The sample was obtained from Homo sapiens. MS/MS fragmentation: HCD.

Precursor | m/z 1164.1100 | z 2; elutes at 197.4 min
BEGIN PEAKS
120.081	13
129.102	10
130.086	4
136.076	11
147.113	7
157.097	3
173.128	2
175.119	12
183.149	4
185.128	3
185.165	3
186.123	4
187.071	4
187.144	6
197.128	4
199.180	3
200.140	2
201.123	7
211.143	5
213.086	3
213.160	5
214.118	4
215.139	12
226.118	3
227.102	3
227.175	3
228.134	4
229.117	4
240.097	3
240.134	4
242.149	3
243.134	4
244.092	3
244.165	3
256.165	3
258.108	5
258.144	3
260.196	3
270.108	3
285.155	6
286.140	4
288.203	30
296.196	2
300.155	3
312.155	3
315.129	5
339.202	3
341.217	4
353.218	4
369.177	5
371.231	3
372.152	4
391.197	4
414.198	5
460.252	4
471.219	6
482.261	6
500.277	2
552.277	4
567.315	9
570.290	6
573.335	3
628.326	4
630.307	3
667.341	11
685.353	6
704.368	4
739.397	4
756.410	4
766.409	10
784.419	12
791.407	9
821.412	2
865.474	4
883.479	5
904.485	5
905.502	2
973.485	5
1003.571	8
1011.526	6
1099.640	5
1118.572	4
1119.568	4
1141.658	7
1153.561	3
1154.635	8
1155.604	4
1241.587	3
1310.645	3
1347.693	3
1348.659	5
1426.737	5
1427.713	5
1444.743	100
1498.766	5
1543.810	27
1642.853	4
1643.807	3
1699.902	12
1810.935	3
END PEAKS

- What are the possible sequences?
  - TLVGEQGVVPTQDVLSMLGDIR (prob. 99%)

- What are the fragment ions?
  129.102 VG-CO internal | 157.097 VG internal | 173.128 LS-CO internal | 175.119 y1 | 185.165 LV-CO internal | 187.071 GE internal | 187.144 a2 | 197.128 b2-H2O | 201.123 LS internal | 213.160 LV internal | 215.139 b2 | 229.117 DI internal | 240.097 EQ-H2O internal | 244.092 QD internal | 256.165 GVV internal | 258.108 EQ internal | 285.155 QGV internal | 286.140 VGE internal | 288.203 y2 | 296.196 b3-H2O | 315.129 GEQ internal | 353.218 b4-H2O | 371.231 b4 | 372.152 GEQG internal | 414.198 VGEQ internal | 460.252 y4 | 482.261 b5-H2O | 500.277 b5 | 573.335 y5 | 628.326 b6 | 667.341 b7-H2O | 685.353 b7 | 704.368 y6 | 766.409 b8-H2O | 784.419 b8 | 791.407 y7 | 865.474 b9-H2O | 883.479 b9 | 904.485 y8 | 1003.571 y9 | 1118.572 y10 | 1119.568 y10 isotope | 1155.604 precursor-NH3(2+) | 1347.693 y12 | 1426.737 y13-H2O | 1427.713 y13-NH3 | 1444.743 y13 | 1543.810 y14 | 1699.902 y16 | 1810.935 y17-NH3

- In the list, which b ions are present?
  b2, b4, b5, b6, b7, b8 and b9.

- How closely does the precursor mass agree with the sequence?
  Theoretical m/z = 1164.1174, thus error = -6.4 ppm.

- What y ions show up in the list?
  y1, y2, y4, y5, y6, y7, y8, y9, y10, y12, y13, y14 and y16.